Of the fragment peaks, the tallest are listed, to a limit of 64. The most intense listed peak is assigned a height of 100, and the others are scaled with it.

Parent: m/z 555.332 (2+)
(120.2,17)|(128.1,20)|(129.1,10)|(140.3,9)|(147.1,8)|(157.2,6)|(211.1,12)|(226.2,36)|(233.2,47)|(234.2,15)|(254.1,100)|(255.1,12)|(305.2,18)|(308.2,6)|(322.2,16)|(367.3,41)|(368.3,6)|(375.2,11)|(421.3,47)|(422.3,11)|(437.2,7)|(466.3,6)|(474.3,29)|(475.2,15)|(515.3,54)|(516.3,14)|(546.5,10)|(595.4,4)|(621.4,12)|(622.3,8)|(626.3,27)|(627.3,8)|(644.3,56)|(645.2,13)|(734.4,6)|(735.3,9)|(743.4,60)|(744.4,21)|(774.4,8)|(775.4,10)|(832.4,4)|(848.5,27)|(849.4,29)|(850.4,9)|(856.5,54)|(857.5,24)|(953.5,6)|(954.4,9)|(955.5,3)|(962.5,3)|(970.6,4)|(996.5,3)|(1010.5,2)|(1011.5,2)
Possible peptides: {"(+26.02)-LNLVEPLSAK": "probable, 90%"}
PTMs: an acetaldehyde adduct on the N-terminus | Cleavages seen: 7 of 9 | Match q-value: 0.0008 | Protein: Apolipoprotein Bb, tandem duplicate 1 isoform X1 (apobb.1, A0A8M2B7H0) | Taxon: Danio rerio
What each peak is:
147.1 y1
305.2 y3
515.3 y5
644.3 y6
743.4 y7
856.5 y8
970.6 y9
140.3 b1
254.1 b2
367.3 b3
466.3 b4
595.4 b5
626.3 y6-H2O
953.5 y9-NH3
226.2 a2
546.5 precursor-H2O^2
368.3 b3 M+1
516.3 y5 M+1
645.2 y6 M+1
744.4 y7 M+1
857.5 y8 M+1

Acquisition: Biological source: Danio rerio. Digested with trypsin. The fragmentation method was HCD, and the measurements were made on LTQ Orbitrap. Expect fragment mass errors of up to 0.5 m/z.